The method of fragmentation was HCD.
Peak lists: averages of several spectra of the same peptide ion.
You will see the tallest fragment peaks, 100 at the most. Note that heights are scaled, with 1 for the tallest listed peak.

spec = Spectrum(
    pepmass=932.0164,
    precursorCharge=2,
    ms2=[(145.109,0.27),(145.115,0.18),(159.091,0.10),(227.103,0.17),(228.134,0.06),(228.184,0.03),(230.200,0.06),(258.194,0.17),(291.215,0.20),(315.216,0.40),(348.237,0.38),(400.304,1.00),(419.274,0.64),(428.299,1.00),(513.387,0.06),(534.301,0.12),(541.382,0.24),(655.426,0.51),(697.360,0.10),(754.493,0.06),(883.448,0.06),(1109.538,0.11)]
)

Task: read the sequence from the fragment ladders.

Given a precursor m/z of 932.0164 and a charge of 2+, the neutral mass equals 1862.018 Da.

y ladder from the C-terminus, baseline water + proton = 19.018:
y1 291.215: +272.197 = K(+144.10)
y2 348.237: +57.022 = G
y3 419.274: +71.037 = A
y4 534.301: +115.027 = D
y5 697.360: +163.059 = Y
y6 883.448: +186.088 = W
y8 1109.538: +226.090 = a gap consistent with E + P
From the last y ion to the intact peptide (MH+): 753.49 = an unresolved gap

b series (read from the N-terminus; start 1.007, a proton):
b1 258.194: +257.187 = L/I with the terminal +144.10
b2 315.216: +57.022 = G
b3 428.299: +113.083 = L/I
b4 541.382: +113.083 = L/I
b5 655.426: +114.044 = N
b6 754.493: +99.067 = V

Together the steps give (+144.10)-LGLLNV[226.090 Da]WYDAGK(+144.10), with each open stretch written as its mass. L = Leu or Ile.

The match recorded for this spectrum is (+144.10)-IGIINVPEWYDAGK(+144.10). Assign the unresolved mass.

PE accounts for the 226.090 gap (calc. 226.095).
Total: 1862.018 Da calculated, 1862.018 Da from the precursor.

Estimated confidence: 99%
Annotated peaks:
b(3)	428.299
a(3)	400.304
y(3)	419.274
b(5)	655.426
b(2)	315.216
y(2)	348.237
whole tag	145.109
b(4)	541.382
y(1)	291.215
int(PE)	227.103
b(1)	258.194
y(4)	534.301
y(8)	1109.538
y(5)	697.360
imm W	159.091
y(6)	883.448
int(IN)	228.134
a(4)	513.387
a(1)	230.200
b(6)	754.493